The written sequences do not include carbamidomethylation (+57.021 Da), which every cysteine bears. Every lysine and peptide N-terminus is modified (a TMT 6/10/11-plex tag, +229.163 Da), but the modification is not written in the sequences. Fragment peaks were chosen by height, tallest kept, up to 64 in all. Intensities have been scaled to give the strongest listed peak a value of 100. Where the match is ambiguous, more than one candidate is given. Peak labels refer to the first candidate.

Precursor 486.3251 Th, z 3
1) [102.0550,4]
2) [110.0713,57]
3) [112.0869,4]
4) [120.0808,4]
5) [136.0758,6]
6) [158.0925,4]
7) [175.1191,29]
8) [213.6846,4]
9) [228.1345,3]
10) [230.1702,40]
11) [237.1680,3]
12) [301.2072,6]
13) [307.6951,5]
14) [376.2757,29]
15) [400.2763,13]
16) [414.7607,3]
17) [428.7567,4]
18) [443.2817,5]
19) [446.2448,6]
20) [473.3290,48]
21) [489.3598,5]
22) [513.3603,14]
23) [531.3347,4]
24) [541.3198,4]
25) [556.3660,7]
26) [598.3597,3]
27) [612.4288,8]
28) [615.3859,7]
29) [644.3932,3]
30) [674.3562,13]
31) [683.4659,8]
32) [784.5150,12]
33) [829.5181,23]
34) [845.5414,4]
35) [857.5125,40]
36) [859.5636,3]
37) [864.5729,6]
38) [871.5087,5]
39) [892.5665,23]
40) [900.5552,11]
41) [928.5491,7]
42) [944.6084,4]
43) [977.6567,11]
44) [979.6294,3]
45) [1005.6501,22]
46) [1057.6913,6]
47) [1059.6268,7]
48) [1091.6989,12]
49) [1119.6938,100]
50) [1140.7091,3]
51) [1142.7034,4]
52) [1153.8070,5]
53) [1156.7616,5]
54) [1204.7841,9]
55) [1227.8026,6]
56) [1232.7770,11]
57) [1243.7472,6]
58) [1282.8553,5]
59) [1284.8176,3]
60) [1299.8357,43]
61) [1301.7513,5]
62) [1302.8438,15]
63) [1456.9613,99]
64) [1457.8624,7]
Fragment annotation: 102.0550 = Imm-E, 112.0869 = Imm-R-NH3, 158.0925 = y1-NH3, 175.1191 = y1, 230.1702 = cleaved tag, 301.2072 = b1, 400.2763 = b2, 414.7607 = y5-NH3 2+, 513.3603 = b3, 612.4288 = b4, 644.3932 = y3-NH3, 683.4659 = b5, 845.5414 = y5, 944.6084 = y6, 1057.6913 = y7, 1153.8070 = b7, 1156.7616 = y8, 1282.8553 = b8, 1456.9613 = p
Candidates, best first:
1) AVLVALKER: 90%
Modifications: only the fixed ones; Molecular formula: C61[13C]8H123N15[15N]2O16; Mass error: -0.6 ppm; Species: Homo sapiens; Observed mass: 1455.953 Da; Order not shown by the fragments: L6-K7

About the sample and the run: Origin (species): Homo sapiens. Sample details: material: esophageal biopsy; multiplexed: Barrett's esophagus, paired adjacent normal and non-Barrett's control biopsies. The protease here was trypsin. Mass spectrometer: Q Exactive HF-X. Peaks come from MaxQuant's processed lists, in which most multiply charged fragments are given as 1+.